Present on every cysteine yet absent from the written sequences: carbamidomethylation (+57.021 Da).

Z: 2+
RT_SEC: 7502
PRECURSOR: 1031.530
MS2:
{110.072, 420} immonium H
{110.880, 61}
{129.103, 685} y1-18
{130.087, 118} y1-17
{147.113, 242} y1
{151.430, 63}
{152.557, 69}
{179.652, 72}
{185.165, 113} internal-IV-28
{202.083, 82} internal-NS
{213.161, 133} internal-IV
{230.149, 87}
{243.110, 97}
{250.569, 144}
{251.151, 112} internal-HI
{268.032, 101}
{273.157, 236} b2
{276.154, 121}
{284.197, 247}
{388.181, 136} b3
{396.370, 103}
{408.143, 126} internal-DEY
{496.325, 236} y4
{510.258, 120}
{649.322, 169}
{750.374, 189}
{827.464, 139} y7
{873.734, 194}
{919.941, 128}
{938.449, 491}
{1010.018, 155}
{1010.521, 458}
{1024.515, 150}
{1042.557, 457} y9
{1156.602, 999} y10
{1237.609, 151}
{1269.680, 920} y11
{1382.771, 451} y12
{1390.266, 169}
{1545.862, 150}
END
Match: [+43.0058]-TKDEYLINSQTTEHIVK
Match probability: 99%
Monoisotopic mass: 2061.0378 Da | Matched intensity: 60% | Bonds covered: 9 of 16 | Protein: Isoleucine--tRNA ligase, mitochondrial (IARS2, Q9NSE4) | Position in protein: 539-555 | Species: Homo sapiens | Precursor neutral mass: 2061.045 Da

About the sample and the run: Organism of origin: Homo sapiens. The sample: strain: HEK293T; material: cells; method: Q Exactive, data-dependent MS/MS. Protein cleavage by trypsin. Ion dissociation was performed by HCD.